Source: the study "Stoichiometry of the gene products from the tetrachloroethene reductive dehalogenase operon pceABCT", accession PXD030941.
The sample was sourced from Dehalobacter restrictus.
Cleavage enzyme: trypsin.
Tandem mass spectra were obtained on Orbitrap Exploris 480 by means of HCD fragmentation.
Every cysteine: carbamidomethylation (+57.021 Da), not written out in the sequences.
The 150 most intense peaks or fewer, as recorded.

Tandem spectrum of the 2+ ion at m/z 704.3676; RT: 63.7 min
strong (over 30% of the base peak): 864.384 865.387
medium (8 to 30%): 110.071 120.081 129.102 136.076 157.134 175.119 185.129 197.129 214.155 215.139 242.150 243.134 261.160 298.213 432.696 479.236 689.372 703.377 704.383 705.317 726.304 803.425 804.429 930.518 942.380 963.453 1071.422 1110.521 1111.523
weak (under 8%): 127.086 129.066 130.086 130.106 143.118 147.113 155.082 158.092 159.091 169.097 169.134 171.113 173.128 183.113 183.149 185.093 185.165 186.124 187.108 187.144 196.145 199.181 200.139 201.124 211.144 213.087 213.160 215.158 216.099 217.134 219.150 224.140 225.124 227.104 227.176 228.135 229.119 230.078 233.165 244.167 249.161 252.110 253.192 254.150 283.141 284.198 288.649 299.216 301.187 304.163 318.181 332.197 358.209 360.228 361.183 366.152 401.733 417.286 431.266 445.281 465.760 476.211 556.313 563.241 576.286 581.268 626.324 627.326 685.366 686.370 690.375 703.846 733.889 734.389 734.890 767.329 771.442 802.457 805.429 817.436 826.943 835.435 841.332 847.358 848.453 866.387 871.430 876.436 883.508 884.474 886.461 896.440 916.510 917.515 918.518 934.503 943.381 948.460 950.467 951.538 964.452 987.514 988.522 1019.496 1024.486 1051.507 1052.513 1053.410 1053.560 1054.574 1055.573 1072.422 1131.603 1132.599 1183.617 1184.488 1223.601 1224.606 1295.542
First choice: ALLFVPGENYER
Match confidence: 99%
Runners-up: none close
Explained intensity: 38%
Bonds covered: 8 of 11
Species: Dehalobacter restrictus
Measured neutral mass: 1406.721 Da
Residues whose order the peaks leave open: A1-L2, G7-E8, N9-Y10
Identified fragments:
- Imm-F, 120.081
- Imm-Y, 136.076
- a2, 157.134
- y1-NH3, 158.092
- y1, 175.119
- b2, 185.129
- int VPG, 254.150
- b3, 298.213
- b3 M+1, 299.216
- y2, 304.163
- int LFV, 360.228
- a4, 417.286
- y7++, 432.696
- b4, 445.281
- y4, 581.268
- y6, 767.329
- y7-NH3, 847.358
- y7, 864.384
- y7 M+1, 865.387
- y7 M+2, 866.387
- y8, 963.453
- y8 M+1, 964.452
- y9, 1110.521
- y9 M+1, 1111.523
- y10, 1223.601
- y10 M+1, 1224.606
Likely interfering peptide: NHNIPLLQIETDYSDADR/3 at m/z 705.34, with b2 252.110, y3 361.183, b3 366.152, y4 476.211, b4 479.236, y5 563.241, b5 576.286, b6 689.372, y6 726.304, b7 802.457, y7 841.332, b8 930.518, y8 942.380, y9 1071.422